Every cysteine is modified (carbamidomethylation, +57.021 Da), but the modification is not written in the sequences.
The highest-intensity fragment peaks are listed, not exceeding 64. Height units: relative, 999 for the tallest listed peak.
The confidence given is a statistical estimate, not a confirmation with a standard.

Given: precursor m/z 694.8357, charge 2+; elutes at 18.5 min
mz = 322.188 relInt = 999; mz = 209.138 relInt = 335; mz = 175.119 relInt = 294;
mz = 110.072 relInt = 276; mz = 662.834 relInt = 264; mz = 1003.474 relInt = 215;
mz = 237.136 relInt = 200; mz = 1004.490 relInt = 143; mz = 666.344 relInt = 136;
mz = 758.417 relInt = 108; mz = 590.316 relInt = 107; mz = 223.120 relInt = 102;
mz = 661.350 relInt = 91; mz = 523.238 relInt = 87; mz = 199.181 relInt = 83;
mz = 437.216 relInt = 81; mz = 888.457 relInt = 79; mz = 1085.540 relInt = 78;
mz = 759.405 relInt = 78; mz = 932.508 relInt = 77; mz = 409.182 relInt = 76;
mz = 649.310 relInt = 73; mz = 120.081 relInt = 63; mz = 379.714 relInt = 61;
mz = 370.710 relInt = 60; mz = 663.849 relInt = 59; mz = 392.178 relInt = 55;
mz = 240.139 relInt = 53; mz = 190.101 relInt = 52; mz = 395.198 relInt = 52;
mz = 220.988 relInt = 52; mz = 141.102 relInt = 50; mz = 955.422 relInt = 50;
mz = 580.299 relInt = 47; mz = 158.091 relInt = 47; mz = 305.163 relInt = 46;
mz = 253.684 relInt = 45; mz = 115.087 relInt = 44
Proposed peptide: M(ox)RIYEKDDFR, high
PTMs: oxidation on M1; Monoisotopic mass: 1387.6554 Da; Mass error: +1.0 ppm; Protein match: Gamma-crystallin B (Crygb, P04344); Position in protein: 91-100; Measured neutral mass: 1387.657 Da; Order not fixed by the main ion series: M1-R2, I3-Y4, E5-D7
Annotation:
ion	m/z
imm F	120.081
y1-NH3	158.091
y1	175.119
y2-NH3	305.163
y2	322.188
y3	437.216
b4	580.299
parent-CH4SO(2+)	662.834
b7-CH4SO	888.457
y7-NH3	955.422
y8	1085.540

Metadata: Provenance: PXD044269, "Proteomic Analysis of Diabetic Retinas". The sample is from Mus musculus. Sample details: strain: C57BL/6J; material: retina; extract: global proteome (no glycan enrichment). Enzymatic digestion was performed using trypsin. The peptides were measured on LTQ Orbitrap Velos.